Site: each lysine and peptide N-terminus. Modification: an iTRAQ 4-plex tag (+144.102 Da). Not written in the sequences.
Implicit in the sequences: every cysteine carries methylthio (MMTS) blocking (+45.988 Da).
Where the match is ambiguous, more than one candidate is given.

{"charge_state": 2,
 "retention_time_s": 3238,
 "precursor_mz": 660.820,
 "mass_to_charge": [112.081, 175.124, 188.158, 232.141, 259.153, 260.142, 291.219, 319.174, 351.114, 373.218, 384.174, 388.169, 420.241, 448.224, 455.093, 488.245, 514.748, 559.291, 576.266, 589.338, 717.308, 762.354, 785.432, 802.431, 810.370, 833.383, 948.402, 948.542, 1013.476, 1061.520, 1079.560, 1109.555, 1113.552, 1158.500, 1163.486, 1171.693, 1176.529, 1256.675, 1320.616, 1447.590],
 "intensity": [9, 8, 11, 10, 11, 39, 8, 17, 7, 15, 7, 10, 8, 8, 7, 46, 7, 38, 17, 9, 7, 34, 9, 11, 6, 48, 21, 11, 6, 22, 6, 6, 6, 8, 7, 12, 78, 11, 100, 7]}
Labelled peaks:
m/z 232.141: y2
m/z 319.174: y3
m/z 373.218: b2
m/z 448.224: y4
m/z 488.245: b3
m/z 559.291: b4
m/z 576.266: y5
m/z 762.354: y6
m/z 833.383: y7
m/z 948.402: y8
m/z 1061.520: y9
Potential peptides:
- DLDAWQESGR: 99%
Modifications: only the fixed ones; Calculated monoisotopic mass: 1319.6228 Da; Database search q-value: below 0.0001; Observed mass: 1319.625 Da

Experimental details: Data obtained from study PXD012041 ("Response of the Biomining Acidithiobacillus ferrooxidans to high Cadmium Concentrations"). Organism of origin: Acidithiobacillus ferrooxidans ATCC 53993. Conditions of this sample: strain: ATCC 53993; material: cells; itraq mix: control (114), adapted to 100 mM CdSO4 (115), 60 min shock in 75 mM CdSO4 (116). The peptides result from digestion with trypsin. Instrument of acquisition: TripleTOF 5600.